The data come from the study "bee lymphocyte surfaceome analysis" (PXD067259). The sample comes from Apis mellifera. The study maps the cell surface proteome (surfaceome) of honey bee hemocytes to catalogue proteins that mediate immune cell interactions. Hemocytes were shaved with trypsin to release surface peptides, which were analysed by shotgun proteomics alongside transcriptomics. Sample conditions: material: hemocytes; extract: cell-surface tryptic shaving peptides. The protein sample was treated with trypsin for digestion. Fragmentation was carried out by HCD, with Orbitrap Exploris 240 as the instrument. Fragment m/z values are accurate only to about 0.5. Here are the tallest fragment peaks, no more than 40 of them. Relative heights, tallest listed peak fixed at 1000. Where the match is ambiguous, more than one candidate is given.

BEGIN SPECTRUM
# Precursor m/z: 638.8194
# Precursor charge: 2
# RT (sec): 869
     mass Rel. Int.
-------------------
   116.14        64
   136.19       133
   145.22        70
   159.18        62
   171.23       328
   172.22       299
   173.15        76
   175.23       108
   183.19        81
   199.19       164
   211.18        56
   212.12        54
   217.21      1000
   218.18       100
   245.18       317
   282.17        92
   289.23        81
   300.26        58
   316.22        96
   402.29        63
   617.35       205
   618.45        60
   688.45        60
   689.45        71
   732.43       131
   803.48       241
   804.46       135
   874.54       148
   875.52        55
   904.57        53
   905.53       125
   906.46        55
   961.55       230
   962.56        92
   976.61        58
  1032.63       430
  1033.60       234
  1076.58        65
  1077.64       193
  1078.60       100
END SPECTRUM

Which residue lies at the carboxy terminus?
R, that is, arginine.

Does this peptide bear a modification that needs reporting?
No reportable modification.

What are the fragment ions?
y1 +R 175.23; y3 +GG 289.23; y4 +L 402.29; y6 +SQ 617.35; y7 +D 732.43; y8 +A 803.48; y9 +A 874.54; y10 +S 961.55; y11 +A 1032.63; b2 +MI 245.18; b3 +A 316.22; y6-H2O(2+) 300.26; a2 217.21; y6 13C 618.45; y8 13C 804.46; y10 13C 962.56; y11 13C 1033.60

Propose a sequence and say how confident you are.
{"MIASAADSQLGGR": 0.99}